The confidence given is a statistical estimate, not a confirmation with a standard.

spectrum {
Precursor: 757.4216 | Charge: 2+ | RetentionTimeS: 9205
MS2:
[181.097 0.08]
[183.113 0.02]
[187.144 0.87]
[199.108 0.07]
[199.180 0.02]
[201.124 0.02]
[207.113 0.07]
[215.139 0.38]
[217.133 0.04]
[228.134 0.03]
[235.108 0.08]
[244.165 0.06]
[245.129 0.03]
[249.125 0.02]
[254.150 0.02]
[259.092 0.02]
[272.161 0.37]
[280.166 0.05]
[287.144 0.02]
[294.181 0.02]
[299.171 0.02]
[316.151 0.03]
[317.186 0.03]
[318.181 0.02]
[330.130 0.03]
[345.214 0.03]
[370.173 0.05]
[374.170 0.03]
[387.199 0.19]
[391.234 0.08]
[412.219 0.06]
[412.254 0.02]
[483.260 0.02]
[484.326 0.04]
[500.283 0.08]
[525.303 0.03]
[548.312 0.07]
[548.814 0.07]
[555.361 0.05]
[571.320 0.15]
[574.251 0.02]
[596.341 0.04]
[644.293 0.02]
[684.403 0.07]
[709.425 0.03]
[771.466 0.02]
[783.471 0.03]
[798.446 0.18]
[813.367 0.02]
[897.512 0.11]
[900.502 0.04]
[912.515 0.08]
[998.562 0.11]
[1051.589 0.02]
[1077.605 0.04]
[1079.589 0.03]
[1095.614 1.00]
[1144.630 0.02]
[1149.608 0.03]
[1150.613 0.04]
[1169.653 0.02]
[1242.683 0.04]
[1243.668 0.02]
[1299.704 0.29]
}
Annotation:
- 387.199: y3 +PDR
- 500.283: y4 +L
- 571.320: y5 +A
- 684.403: y6 +L
- 798.446: y7 +N
- 897.512: y8 +V
- 998.562: y9 +T
- 1095.614: y10 +P
- 548.312: y10++
- 1242.683: y11 +F
- 1299.704: y12 +G
- 215.139: b2 +TI
- 272.161: b3 +G
- 370.173: y3-NH3
- 483.260: y4-NH3
- 1077.605: y10-H2O
- 254.150: b3-H2O
- 187.144: a2
- 244.165: a3
- 181.097: int(PT-H2O)
- 183.113: int(TV-H2O)
- 199.108: int(PT)
- 201.124: int(TV)
- 217.133: int(FP-CO)
- 228.134: int(NL)
- 245.129: int(FP)
- 299.171: int(NLA)
- 412.219: int(PTVN)
- 412.254: int(NLAL)
- 525.303: int(PTVNL)
- 596.341: int(PTVNLA)
- 548.814: y10++ isotope
Candidate peptides:
1) TIGFPTVNLALPDR [confident, 99%]
Calculated monoisotopic mass: 1512.8300 Da; Error: -0.9 ppm; Bond coverage: 10 of 13; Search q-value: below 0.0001; Source protein: Riboflavin biosynthesis protein (ribF, Q8KFS8); Taxon: Chlorobaculum tepidum; Residues the ladder does not order: T1-I2, P12-R14
Probable second peptide in the scan: VFASAPM(ox)PTAIASVEEVAPIVR, 3+, precursor 757.74. Ions: b3 318.181, y4 484.326, y5 555.361, y7 783.471, y8 912.515, y11 1169.653

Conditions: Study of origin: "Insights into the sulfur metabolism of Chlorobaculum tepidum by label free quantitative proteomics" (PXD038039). The biological material was derived from Chlorobaculum tepidum TLS. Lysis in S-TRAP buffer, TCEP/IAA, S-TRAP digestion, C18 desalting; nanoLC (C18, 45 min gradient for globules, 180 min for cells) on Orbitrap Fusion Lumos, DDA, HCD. The sample: material: whole cell lysate; time: 40 hours post incubation. Digestion: trypsin. Fragmentation: HCD.